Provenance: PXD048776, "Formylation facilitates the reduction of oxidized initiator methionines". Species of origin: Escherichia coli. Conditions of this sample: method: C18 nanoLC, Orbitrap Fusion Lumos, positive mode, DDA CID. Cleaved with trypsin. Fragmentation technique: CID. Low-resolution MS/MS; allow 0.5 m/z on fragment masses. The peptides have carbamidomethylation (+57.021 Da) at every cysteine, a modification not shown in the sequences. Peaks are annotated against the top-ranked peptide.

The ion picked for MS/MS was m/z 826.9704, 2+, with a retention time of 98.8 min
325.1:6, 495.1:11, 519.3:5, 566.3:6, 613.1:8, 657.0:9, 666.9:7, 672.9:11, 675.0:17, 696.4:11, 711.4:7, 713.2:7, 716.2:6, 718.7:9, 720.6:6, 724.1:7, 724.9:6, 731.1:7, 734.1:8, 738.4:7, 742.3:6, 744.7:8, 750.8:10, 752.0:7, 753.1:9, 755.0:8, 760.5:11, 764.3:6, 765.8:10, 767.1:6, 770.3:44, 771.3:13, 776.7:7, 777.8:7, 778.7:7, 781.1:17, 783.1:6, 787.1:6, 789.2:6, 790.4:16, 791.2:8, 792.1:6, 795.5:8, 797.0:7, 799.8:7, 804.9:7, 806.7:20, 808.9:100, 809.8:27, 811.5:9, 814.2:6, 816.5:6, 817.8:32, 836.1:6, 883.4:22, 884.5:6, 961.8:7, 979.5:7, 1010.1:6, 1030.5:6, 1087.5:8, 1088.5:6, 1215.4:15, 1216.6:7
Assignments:
mz,ion
1030.5,y9+
1087.5,y10+
1215.4,y12+
325.1,b3+
495.1,b5+
566.3,b6+
742.3,a8+
770.3,y7+ or b8+
883.4,y8+ or b9+
817.8,precursor-H2O++
1088.5,y10+ isotope
1216.6,y12+ isotope
Peptide matches:
#1 [Delta:H(2)C(2)]-IQGIGAGFIPANLDLK | highly likely, 90%
PTMs: an acetaldehyde adduct on the N-terminus; Theoretical neutral mass: 1651.9297 Da; Intensity explained: 24%; Backbone bonds with an ion: 5 of 15; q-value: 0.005; Observed mass: 1651.926 Da; Order not shown by the fragments: I1-G3, F8-K16